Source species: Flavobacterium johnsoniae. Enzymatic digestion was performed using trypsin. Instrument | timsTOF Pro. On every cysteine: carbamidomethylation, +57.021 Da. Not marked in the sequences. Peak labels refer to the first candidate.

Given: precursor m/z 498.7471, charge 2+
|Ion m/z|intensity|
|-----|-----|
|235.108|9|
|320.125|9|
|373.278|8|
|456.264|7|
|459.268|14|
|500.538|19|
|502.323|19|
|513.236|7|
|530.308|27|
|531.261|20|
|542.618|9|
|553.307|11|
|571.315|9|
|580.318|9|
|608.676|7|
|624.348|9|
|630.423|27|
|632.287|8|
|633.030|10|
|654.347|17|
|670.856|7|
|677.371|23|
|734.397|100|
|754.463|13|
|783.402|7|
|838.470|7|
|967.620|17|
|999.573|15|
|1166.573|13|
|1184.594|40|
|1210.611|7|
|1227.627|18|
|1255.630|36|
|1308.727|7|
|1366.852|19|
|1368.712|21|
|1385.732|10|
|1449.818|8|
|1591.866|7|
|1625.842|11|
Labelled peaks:
459.268,y4
530.308,y5
677.371,y6
734.397,y7
320.125,b3
235.108,a2
Putative peptide: DFGFANAVR, high
Precursor mass error: -2.8 ppm
Bonds covered: 4 of 8
From protein: TonB-dependent Receptor Plug Domain (SAMN05444388_101216, A0A1M5G1Z3)
Protein positions: 384-392
Taxon: Flavobacterium johnsoniae
Order not fixed by the main ion series: D1-F2, N6-R9